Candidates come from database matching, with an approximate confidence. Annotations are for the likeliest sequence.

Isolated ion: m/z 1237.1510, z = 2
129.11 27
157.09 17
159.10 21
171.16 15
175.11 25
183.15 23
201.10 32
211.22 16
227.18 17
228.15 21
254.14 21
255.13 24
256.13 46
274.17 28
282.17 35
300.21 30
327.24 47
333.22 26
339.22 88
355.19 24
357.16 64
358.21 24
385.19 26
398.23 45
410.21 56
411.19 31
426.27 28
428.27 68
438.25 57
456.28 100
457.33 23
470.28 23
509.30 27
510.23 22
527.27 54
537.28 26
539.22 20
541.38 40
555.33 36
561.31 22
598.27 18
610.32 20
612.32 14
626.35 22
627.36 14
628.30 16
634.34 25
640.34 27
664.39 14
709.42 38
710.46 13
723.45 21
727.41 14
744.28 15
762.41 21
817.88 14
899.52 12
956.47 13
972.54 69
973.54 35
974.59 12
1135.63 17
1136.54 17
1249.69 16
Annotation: y1-H2O 129.11; imm(W) 159.10; b2-H2O 183.15; b2 201.10; b3-H2O 282.17; b3 300.21; y2 333.22; b4-H2O 339.22; b4 357.16; a5 428.27; b5-H2O 438.25; b5 456.28; b5 isotope 457.33; b6-H2O 537.28; b6 555.33; a7 598.27; b7 626.35; y5 634.34; b8-H2O 709.42; b8-H2O isotope 710.46; b8 727.41; y6 762.41; y8 972.54; y8 isotope 973.54; y9 1135.63; y10 1249.69
Top candidate: EAVGVVATITPWNYPLQMAVWK
Probability correct: 0.99
PTMs: none | Calculated monoisotopic mass: 2472.2875 Da | Precursor error: -0.0 ppm | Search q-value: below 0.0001 | Measured neutral mass: 2472.287 Da

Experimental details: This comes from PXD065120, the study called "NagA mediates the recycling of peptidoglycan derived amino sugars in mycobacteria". Sample source (organism): Mycolicibacterium smegmatis. The sample: material: whole cells; medium: Middlebrook 7H9; time: mid-exponential phase (OD600 0.8); genotype: nagA deletion mutant. Proteolysis: trypsin. The mass spectrometer used for acquisition was Orbitrap Fusion. The fragment scans are low resolution (about ±0.5 m/z).